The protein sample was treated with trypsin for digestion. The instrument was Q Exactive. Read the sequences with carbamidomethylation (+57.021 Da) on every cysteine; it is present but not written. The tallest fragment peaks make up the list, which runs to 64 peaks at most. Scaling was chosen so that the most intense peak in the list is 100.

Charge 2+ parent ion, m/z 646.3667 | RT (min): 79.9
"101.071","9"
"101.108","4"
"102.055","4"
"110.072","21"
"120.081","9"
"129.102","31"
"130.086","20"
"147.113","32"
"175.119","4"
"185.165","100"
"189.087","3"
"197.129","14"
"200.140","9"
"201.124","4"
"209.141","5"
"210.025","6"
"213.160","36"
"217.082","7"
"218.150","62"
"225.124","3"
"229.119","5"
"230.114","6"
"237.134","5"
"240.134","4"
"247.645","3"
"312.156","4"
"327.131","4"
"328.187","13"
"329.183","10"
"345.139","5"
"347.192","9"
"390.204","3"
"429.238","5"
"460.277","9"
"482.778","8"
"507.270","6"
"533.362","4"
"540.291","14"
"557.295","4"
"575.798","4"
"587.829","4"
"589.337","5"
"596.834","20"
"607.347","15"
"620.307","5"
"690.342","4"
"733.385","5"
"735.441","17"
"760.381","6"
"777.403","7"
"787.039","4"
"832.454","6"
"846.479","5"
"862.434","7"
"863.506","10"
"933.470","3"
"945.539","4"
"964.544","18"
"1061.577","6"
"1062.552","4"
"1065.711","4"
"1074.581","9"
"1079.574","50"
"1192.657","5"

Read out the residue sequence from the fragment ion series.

With a charge of 2+, the precursor at m/z 646.3667 amounts to 1290.719 Da as a neutral molecule.

y ions, from the C-terminus, starting at water plus a proton (19.018):
y1 147.113: +128.095 = K
y2 218.150: +71.037 = A
y3 347.192: +129.042 = E
y4 460.277: +113.085 = L/I
y5 607.347: +147.070 = F
y6 735.441: +128.094 = K
y7 863.506: +128.065 = Q
y8 964.544: +101.038 = T
y9 1079.574: +115.030 = D
y10 1192.657: +113.083 = L/I
Delta mass, final y ion to intact peptide (MH+): 99.07 = V

Reading the b ions from the N-terminus, with a proton (1.007) as the start:
b2 213.160: +212.153 = possibly L/I + V
b3 328.187: +115.027 = D
b4 429.238: +101.051 = T
b5 557.295: +128.057 = Q
b7 832.454: +275.159 = possibly F + K
b8 945.539: +113.085 = L/I
b9 1074.581: +129.042 = E
Between the last b ion and the whole peptide (MH+ - H2O): 199.13 = possibly A + K

The peptide VLDTQKFLEAK is the match, with a theoretical mass of 1290.718 Da. The steps do not tell L from I, so the letters chosen there are not shown by the ladders.

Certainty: 99%
Fragment ions: 185.165 (a(2)), 218.150 (y(2)), 1079.574 (y(9)), 213.160 (b(2)), 147.113 (y(1)), 129.102 (y(1)-H2O), 130.086 (y(1)-NH3), 596.834 (y(10)++), 964.544 (y(8)), 735.441 (y(6)), 607.347 (y(5)), 540.291 (y(9)++), 328.187 (b(3)), 329.183 (y(3)-H2O), 863.506 (y(7)), 120.081 (immonium F), 101.071 (immonium Q), 460.277 (y(4)), 347.192 (y(3)), 1074.581 (b(9)), 200.140 (y(2)-H2O), 482.778 (y(8)++), 217.082 (DT internal), 230.114 (TQ internal), 832.454 (b(7)), 229.119 (LD internal), 589.337 (y(5)-H2O), 1192.657 (y(10)), 846.479 (y(7)-NH3), 345.139 (DTQ internal), 429.238 (b(4)), 945.539 (b(8)), 1062.552 (y(9)-NH3), 201.124 (y(2)-NH3), 327.131 (DTQ-H2O internal), 102.055 (immonium E), 587.829 (y(10)-H2O++), 557.295 (b(5)), 101.108 (immonium K), 189.087 (DT-CO internal), 390.204 (FLE internal)